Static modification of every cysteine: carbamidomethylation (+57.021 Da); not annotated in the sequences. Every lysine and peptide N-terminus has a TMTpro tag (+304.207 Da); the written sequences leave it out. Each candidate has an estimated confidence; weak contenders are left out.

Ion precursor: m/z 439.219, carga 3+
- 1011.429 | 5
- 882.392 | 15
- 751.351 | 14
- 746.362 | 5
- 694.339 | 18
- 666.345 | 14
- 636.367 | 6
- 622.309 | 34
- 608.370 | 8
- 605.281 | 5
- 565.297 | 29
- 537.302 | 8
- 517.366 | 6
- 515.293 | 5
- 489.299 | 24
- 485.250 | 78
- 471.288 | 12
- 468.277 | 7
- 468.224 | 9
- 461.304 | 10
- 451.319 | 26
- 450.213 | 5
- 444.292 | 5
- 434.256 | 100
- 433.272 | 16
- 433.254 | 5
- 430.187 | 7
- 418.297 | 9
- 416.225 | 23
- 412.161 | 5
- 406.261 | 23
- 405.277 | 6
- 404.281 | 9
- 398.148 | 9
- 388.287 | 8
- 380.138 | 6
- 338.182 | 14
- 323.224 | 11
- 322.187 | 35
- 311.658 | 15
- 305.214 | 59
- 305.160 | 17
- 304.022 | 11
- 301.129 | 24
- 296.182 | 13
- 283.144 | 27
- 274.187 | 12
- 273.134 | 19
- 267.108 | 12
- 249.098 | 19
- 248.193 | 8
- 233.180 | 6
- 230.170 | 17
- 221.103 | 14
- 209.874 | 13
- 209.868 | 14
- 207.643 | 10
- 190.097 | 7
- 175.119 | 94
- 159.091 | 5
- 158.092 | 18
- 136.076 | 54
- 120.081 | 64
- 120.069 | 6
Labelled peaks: 120.081: F immonium, 136.076: Y immonium, 158.092: y1-NH3, 175.119: y1, 249.098: int EH-H2O, 267.108: int EH, 273.134: int HY-CO, 301.129: int HY, 305.160: y2-NH3, 305.214: tag ion, 311.658: y4^2+, 322.187: y2, 380.138: int MEH-H2O, 398.148: int MEH, 406.261: a1, 434.256: b1, 468.224: y3-NH3, 485.250: y3, 537.302: a2, 565.297: b2, 605.281: y4-NH3, 622.309: y4, 666.345: a3, 694.339: b3, 751.351: y5, 882.392: y6
Putative IDs:
1. EMEHYFR: almost certain
Modified residues: only the fixed ones; Chemical formula: C53[13C]7H87N13[15N]2O16S; Calculated monoisotopic mass: 1314.6351 Da; Intensity explained: 67%; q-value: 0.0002; Observed mass: 1314.635 Da; Order taken from the database: none

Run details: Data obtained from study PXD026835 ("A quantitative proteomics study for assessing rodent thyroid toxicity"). Taxonomy: Rattus norvegicus. Tissue lysed in RIPA buffer with inhibitors; SP3 digestion with trypsin; TMTpro 16-plex labelling; two fractions; nano-LC (UltiMate 3000, NanoMate ESI) on Q Exactive HF, top-15 data-dependent acquisition. Conditions of this sample: strain: Wistar (RjHan:WI), male; material: liver; fraction: 2. Digestion enzyme: trypsin. Acquisition: HCD on Q Exactive HF.